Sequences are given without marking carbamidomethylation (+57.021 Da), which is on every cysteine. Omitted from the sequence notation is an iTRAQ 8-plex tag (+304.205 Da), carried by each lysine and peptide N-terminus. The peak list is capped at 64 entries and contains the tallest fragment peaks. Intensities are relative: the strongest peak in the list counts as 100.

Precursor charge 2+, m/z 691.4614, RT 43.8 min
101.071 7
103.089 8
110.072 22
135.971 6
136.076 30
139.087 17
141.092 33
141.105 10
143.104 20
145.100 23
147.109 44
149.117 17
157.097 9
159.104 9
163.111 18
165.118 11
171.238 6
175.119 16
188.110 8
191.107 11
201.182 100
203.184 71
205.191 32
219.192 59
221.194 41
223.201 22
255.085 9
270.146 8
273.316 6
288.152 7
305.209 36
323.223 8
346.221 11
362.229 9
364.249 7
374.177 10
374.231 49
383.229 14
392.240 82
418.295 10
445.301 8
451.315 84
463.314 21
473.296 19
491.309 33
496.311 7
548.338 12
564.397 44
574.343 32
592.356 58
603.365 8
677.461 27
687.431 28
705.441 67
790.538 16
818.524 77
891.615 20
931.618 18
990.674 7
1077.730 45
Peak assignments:
451.32  y1 +K
564.40  y2 +I
891.62  y5 +TLL
990.67  y6 +V
392.24  b1 +S
491.31  b2 +V
592.36  b3 +T
705.44  b4 +L
818.52  b5 +L
931.62  b6 +I
473.30  b2-H2O
574.34  b3-H2O
687.43  b4-H2O
364.25  a1
463.31  a2
305.21  cleaved tag
First choice: SVTLLIK [0.95]
Mods: only the fixed ones
Elemental formula: C50[13C]14H116N14[15N]2O16
Calculated monoisotopic mass: 1380.9166 Da
Matched intensity: 41%

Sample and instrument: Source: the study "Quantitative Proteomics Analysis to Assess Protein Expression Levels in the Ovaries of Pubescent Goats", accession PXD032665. The origin of the sample is Capra hircus. Protein cleavage by trypsin. Data were collected on Q Exactive HF.